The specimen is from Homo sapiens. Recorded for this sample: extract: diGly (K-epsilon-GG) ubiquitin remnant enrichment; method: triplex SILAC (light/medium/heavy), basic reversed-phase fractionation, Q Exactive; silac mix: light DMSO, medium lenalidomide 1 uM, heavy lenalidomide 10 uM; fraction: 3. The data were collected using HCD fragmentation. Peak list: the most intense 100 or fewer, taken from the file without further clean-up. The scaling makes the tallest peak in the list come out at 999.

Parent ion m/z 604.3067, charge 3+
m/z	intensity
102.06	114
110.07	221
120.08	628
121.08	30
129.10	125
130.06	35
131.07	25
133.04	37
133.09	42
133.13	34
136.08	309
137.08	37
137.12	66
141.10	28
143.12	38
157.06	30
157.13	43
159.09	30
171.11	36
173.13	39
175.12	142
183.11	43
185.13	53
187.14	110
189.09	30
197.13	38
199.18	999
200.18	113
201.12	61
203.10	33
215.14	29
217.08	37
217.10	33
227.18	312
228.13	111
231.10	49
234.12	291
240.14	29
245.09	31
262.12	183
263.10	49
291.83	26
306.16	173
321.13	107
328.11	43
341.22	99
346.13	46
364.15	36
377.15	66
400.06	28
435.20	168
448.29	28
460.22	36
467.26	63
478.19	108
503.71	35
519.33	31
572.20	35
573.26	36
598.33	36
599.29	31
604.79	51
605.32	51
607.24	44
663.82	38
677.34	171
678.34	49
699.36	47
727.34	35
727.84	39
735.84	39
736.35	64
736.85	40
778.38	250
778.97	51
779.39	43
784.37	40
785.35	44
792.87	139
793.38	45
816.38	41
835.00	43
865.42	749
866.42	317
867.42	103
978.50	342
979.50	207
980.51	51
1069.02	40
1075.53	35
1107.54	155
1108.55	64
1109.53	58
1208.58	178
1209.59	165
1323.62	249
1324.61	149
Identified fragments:
y5	677.34
y6	778.38
y7	865.42
y8	978.50
y9	1107.54
y10	1208.58
y11	1323.62
y12²⁺	735.84
y13²⁺	792.87
b2	227.18
b3	341.22
y12-NH3²⁺	727.34
b7-NH3	816.38
a2	199.18
int. LS-CO	173.13
int. LS-H2O	183.11
int. ST	189.09
int. LS	201.12
int. TE-CO	203.10
int. DT	217.08
int. LN	228.13
int. TE	231.10
int. NF-CO	234.12
int. NF	262.12
int. FD	263.10
int. DTE-H2O	328.11
int. DTE	346.13
int. FDT	364.15
int. NFD	377.15
int. NFDT	478.19
E immonium	102.06
F immonium	120.08
F immonium 13C	121.08
a2 13C	200.18
y5 13C	678.34
y12-NH3²⁺ 13C	727.84
y12²⁺ 13C	736.35
y12²⁺ 13C2	736.85
y13²⁺ 13C	793.38
y7 13C	866.42
y7 13C2	867.42
y8 13C	979.50
y8 13C2	980.51
y9 13C	1108.55
y10 13C	1209.59
y11 13C	1324.61
Assignment: LLNFDTELSTKEMRN
Estimated probability: 0.99
Precursor error: +2.9 ppm
Matched intensity: 70%
Organism: Homo sapiens
Neutral mass: 1809.898 Da
Stretches of unproven order: K11-N15